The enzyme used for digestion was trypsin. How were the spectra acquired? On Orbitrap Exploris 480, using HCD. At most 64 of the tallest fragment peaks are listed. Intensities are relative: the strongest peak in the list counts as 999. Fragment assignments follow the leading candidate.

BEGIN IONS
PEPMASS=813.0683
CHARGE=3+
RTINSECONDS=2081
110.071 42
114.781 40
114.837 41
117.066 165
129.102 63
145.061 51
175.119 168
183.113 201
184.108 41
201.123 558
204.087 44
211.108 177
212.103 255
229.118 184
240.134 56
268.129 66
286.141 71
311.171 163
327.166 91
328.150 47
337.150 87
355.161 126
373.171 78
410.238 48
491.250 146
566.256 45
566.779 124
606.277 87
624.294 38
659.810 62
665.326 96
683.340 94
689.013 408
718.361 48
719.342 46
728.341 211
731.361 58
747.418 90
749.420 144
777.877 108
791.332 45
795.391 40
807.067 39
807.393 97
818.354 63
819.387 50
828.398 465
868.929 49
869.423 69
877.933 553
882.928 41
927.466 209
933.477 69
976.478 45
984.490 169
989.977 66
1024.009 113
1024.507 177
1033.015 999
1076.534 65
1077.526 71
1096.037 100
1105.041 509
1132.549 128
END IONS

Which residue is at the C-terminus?
That is arginine (R).

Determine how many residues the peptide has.
Residue count: 22.

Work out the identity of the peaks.
175.119 is y1 +R, 491.250 is y3 +C[Carbamidomethyl]R, 606.277 is y4 +D, 818.354 is y6 +PD, 1132.549 is y9 +VSK, 566.779 is y9++, 624.294 is y10++ +D, 659.810 is y11++ +A, 728.341 is y12++ +H, 777.877 is y13++ +V, 828.398 is y14++ +T, 877.933 is y15++ +V, 927.466 is y16++ +V, 984.490 is y17++ +N, 1033.015 is y18++ +P, 1076.534 is y19++ +S, 1105.041 is y20++ +G, 229.118 is b2 +EV, 286.141 is b3 +G, 373.171 is b4 +S, 683.340 is b7 +PNV, 719.342 is y12-H2O++, 819.387 is y14-H2O++, 868.929 is y15-H2O++, 869.423 is y15-NH3++, 1024.009 is y18-H2O++, 1024.507 is y18-NH3++, 1096.037 is y20-H2O++, 211.108 is b2-H2O, 268.129 is b3-H2O, 355.161 is b4-H2O, 566.256 is b6-H2O, 665.326 is b7-H2O, 201.123 is a2, 807.067 is p-H2O+++, 807.393 is p-NH3+++, 117.066 is internal GS-CO, 145.061 is internal GS, 184.108 is internal PN-CO, 212.103 is internal PN, 311.171 is internal PNV, 410.238 is internal PNVV, 110.071 is H immonium

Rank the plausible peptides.
EVGSPNVVTVHADVSKPDDC[Carbamidomethyl]RR
Confidence: 0.99
Other candidates: n/a